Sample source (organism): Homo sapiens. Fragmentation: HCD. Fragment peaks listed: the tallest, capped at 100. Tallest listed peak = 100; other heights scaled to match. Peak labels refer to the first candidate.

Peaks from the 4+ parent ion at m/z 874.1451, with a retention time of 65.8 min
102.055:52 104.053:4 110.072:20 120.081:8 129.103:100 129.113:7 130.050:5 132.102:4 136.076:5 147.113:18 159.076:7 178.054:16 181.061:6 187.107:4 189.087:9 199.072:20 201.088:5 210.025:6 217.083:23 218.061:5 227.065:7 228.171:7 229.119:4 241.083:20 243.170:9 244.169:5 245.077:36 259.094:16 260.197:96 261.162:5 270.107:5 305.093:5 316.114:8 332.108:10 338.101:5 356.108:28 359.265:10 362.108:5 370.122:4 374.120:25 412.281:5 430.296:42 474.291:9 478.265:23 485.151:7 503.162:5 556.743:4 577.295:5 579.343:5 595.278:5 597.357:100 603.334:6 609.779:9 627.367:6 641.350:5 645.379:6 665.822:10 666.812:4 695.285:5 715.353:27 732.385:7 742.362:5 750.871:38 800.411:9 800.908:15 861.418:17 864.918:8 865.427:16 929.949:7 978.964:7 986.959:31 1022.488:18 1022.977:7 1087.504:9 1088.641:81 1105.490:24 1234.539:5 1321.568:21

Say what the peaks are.
132.10 is y1 +L; 260.20 is y2 +K; 359.27 is y3 +V; 474.29 is y4 +D; 603.33 is y5 +E; 732.39 is y6 +E; 861.42 is y7 +E; 1105.49 is y9 +DE; 1234.54 is y10 +E; 1321.57 is y11 +S; 218.06 is b2 +C(+57.02)G; 305.09 is b3 +S; 362.11 is b4 +G; 695.29 is b7 +PVH; 665.82 is b13++; 715.35 is b14++ +V; 750.87 is b15++ +A; 800.41 is b16++ +V; 864.92 is b17++ +E; 986.96 is b19++ +ED; 1022.49 is b20++ +A; 243.17 is y2-NH3; 742.36 is b15-NH3++; 316.11 is int(EDA); 332.11 is int(SED); 356.11 is int(EED-H2O); 374.12 is int(EED); 503.16 is int(EDEE); 102.06 is immonium E; 110.07 is immonium H; 800.91 is b16++ 13C

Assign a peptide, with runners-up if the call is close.
C(+57.02)GSGPVHISGQHLVAVEEDAESEDEEEEDVKL
Certainty: very strong

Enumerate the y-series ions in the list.
y1, y2, y3, y4, y5, y6, y7, y9, y10 and y11.

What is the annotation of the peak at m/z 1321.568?
What appears at m/z 1321.568 is y11, namely the last 11 residues (SEDEEEEDVKL), charge 1+.

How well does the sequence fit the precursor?
Compared with the calculated m/z (874.1441), the error amounts to +1.1 ppm.

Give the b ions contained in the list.
b2, b3, b4, b7, b13, b14, b15, b16, b17, b19 and b20.